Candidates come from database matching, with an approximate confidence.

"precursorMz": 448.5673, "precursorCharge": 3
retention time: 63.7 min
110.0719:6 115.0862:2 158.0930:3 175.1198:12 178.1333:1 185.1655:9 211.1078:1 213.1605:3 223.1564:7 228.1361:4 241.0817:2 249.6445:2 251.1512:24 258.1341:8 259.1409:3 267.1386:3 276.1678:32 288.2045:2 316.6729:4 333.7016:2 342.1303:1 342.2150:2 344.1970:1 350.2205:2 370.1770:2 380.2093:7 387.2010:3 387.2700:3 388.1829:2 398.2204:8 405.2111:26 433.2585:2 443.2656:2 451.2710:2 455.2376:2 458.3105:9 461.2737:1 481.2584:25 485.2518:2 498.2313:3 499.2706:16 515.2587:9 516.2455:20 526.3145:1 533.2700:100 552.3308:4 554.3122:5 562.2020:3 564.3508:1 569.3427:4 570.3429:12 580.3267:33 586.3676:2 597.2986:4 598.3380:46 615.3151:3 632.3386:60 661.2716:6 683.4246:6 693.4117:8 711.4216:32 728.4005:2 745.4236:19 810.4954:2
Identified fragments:
175.1198  y_1 +R
288.2045  y_2 +L
387.2700  y_3 +V
458.3105  y_4 +A
586.3676  y_5 +Q
683.4246  y_6 +P
342.2150  y_6 2+
661.2716  b_6
158.0930  y_1-NH3
569.3427  y_5-NH3
333.7016  y_6-NH3 2+
Putative peptide: VPMMSDPQAVLR (90%)
Mods: none | Molecular formula: C57H98N16O17S2 | Bond coverage: 6 of 11 | Observed mass: 1342.680 Da | Order not shown by the fragments: V1-D6
Likely interfering peptide: HLFTVLVQETR, 3+, precursor 448.26. Ions: b_2 251.1512, y_2 276.1678, b_3 398.2204, y_3 405.2111, b_4 499.2706, y_4 533.2700, b_5 598.3380, y_5 632.3386, b_6 711.4216, y_6 745.4236, b_7 810.4954

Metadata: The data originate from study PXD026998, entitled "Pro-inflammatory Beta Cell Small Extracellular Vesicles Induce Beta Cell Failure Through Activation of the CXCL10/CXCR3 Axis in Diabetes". The biological material was derived from Mus musculus. The sample: strain: MIN6; material: small extracellular vesicles from beta cells. The proteins underwent trypsin digestion. Fragmentation: HCD; instrument: Orbitrap Fusion Lumos.